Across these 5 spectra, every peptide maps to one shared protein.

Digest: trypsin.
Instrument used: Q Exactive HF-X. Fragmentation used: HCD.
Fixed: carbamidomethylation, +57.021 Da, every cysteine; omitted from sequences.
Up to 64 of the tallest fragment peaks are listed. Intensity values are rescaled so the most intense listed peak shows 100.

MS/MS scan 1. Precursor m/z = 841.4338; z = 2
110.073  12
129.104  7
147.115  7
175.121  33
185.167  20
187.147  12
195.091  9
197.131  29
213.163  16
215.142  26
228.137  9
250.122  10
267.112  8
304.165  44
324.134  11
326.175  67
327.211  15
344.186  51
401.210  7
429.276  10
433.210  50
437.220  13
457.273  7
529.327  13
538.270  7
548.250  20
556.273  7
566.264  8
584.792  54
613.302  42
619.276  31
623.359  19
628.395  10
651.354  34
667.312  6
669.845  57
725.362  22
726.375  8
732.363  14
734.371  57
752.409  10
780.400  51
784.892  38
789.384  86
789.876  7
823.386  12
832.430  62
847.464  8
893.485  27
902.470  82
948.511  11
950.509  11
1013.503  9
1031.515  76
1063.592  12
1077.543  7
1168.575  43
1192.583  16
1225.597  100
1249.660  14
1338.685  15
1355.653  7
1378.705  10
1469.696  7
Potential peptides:
* LTEIGHELGLADEER: 99%
Interpreted peaks: {"175.121": "y1", "304.165": "y2", "433.210": "y3", "619.276": "y5", "732.363": "y6", "789.384": "y7", "902.470": "y8", "1031.515": "y9", "1168.575": "y10", "584.792": "y10++", "1225.597": "y11", "613.302": "y11++", "1338.685": "y12", "669.845": "y12++", "734.371": "y13++", "784.892": "y14++", "215.142": "b2", "344.186": "b3", "457.273": "b4", "651.354": "b6", "780.400": "b7", "893.485": "b8", "950.509": "b9", "1063.592": "b10", "1249.660": "b12", "1378.705": "b13", "1013.503": "y9-H2O", "725.362": "y13-H2O++", "197.131": "b2-H2O", "326.175": "b3-H2O", "187.147": "a2", "429.276": "a4", "623.359": "a6", "752.409": "a7", "832.430": "p-H2O++", "195.091": "internal GH", "267.112": "internal HE", "324.134": "internal GHE", "401.210": "internal TEIG", "437.220": "internal EIGH", "110.073": "Imm-H"}

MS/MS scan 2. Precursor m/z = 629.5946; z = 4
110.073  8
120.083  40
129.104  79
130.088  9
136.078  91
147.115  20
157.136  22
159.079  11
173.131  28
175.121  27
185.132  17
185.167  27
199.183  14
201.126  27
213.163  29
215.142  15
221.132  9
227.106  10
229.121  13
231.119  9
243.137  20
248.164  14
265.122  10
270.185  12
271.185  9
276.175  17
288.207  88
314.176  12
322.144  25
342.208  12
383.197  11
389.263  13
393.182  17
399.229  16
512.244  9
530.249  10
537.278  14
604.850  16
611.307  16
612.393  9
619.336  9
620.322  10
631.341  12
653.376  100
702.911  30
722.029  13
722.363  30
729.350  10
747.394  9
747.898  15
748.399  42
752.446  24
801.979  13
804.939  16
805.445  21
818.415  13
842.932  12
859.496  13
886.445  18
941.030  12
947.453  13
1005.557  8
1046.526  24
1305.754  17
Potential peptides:
* TGYAIEYDVVVPHQLRPSLETK: 99%
Interpreted peaks: {"147.115": "y1", "248.164": "y2", "604.850": "y10++", "1305.754": "y11", "653.376": "y11++", "702.911": "y12++", "752.446": "y13++", "801.979": "y14++", "859.496": "y15++", "941.030": "y16++", "1005.557": "y17++", "805.445": "y21+++", "159.079": "b2", "322.144": "b3", "393.182": "b4", "129.104": "y1-H2O", "130.088": "y1-NH3", "314.176": "internal AIE", "110.073": "Imm-H", "136.078": "Imm-Y"}

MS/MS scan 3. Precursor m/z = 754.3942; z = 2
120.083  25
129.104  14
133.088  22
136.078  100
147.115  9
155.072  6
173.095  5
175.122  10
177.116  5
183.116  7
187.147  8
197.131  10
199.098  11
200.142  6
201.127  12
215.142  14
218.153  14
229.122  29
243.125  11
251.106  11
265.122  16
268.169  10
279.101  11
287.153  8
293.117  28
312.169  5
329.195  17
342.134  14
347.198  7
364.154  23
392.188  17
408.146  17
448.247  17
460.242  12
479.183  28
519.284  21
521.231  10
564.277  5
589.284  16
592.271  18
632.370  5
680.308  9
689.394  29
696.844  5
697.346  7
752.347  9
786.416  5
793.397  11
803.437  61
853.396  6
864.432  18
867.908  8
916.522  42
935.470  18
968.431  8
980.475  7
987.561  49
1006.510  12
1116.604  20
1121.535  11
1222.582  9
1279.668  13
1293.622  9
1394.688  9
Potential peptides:
* IDYEAINGLATEAK: 99%
Interpreted peaks: {"147.115": "y1", "218.153": "y2", "347.198": "y3", "448.247": "y4", "519.284": "y5", "632.370": "y6", "689.394": "y7", "803.437": "y8", "916.522": "y9", "987.561": "y10", "1116.604": "y11", "1279.668": "y12", "1394.688": "y13", "229.122": "b2", "392.188": "b3", "521.231": "b4", "592.271": "b5", "129.104": "y1-H2O", "200.142": "y2-H2O", "786.416": "y8-NH3", "201.127": "a2", "564.277": "a5", "173.095": "internal AT", "251.106": "internal DY-CO", "265.122": "internal YE-CO", "279.101": "internal DY", "293.117": "internal YE", "364.154": "internal YEA", "408.146": "internal DYE", "479.183": "internal DYEA", "136.078": "Imm-Y"}
Another precursor seems to contribute: LTATDAAAINEFDR [z=2] - y1 175.122, b2 215.142, y5 680.308, y6 793.397, y7 864.432, y8 935.470, y9 1006.510, y10 1121.535, y11 1222.582, y12 1293.622

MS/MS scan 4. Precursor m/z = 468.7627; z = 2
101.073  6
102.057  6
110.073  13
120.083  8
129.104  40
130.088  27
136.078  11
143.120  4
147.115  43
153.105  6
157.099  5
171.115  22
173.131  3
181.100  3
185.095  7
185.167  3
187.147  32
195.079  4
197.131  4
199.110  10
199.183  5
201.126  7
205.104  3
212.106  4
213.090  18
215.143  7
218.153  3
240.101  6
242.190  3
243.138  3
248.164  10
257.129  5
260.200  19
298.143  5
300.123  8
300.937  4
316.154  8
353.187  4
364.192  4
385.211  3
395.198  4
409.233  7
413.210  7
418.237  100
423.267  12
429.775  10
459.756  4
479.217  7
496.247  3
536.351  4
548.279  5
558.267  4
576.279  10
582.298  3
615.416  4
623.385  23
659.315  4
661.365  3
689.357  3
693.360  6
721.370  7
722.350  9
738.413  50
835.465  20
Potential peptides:
* TPDSLYLK: 99%
Interpreted peaks: {"147.115": "y1", "260.200": "y2", "423.267": "y3", "536.351": "y4", "623.385": "y5", "738.413": "y6", "835.465": "y7", "418.237": "y7++", "199.110": "b2", "129.104": "y1-H2O", "130.088": "y1-NH3", "242.190": "y2-H2O", "409.233": "y7-H2O++", "181.100": "b2-H2O", "496.247": "b5-H2O", "659.315": "b6-H2O", "171.115": "a2", "459.756": "p-H2O++", "173.131": "internal SL-CO", "185.095": "internal PD-CO", "201.126": "internal SL", "213.090": "internal PD", "298.143": "internal DSL-H2O", "300.123": "internal PDS", "316.154": "internal DSL", "364.192": "internal SLY", "413.210": "internal PDSL", "479.217": "internal DSLY", "689.357": "internal PDSLYL", "136.078": "Imm-Y"}

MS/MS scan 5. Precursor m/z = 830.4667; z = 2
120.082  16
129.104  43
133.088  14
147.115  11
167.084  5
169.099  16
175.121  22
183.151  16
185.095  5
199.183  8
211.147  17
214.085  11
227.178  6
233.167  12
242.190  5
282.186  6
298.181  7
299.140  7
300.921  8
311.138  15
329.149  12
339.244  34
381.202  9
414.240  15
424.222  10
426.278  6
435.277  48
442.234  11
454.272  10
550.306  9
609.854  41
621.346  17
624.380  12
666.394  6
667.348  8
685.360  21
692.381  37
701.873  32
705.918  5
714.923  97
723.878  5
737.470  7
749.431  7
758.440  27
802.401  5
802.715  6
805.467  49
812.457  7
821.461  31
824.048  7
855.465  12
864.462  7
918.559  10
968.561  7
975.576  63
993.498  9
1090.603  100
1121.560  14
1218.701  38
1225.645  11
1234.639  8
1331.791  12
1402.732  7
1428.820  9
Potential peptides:
* GSSPLKDGILAADFLR: 99%
Interpreted peaks: {"175.121": "y1", "435.277": "y3", "550.306": "y4", "621.346": "y5", "692.381": "y6", "805.467": "y7", "918.559": "y8", "975.576": "y9", "1090.603": "y10", "1218.701": "y11", "609.854": "y11++", "1331.791": "y12", "666.394": "y12++", "714.923": "y13++", "758.440": "y14++", "329.149": "b4", "442.234": "b5", "685.360": "b7", "855.465": "b9", "968.561": "b10", "705.918": "y13-H2O++", "749.431": "y14-H2O++", "214.085": "b3-H2O", "311.138": "b4-H2O", "424.222": "b5-H2O", "667.348": "b7-H2O", "414.240": "a5", "821.461": "p-H2O++", "167.084": "internal SP-H2O", "183.151": "internal PL-CO", "185.095": "internal SP", "199.183": "internal IL-CO", "211.147": "internal PL", "227.178": "internal IL", "242.190": "internal LK", "298.181": "internal SPL", "339.244": "internal PLK", "426.278": "internal SPLK", "454.272": "internal PLKD", "624.380": "internal PLKDGI", "120.082": "Imm-F"}

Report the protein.
tRNA uridine 5-carboxymethylaminomethyl modification enzyme MnmG (mnmG, A0AAW8RDJ3, Carnobacterium divergens).

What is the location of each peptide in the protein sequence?
TPDSLYLK (233-240), TGYAIEYDVVVPHQLRPSLETK (342-363), LTEIGHELGLADEER (451-465), GSSPLKDGILAADFLR (502-517), IDYEAINGLATEAK (576-589).

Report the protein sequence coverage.
75 of 631 residues (12%).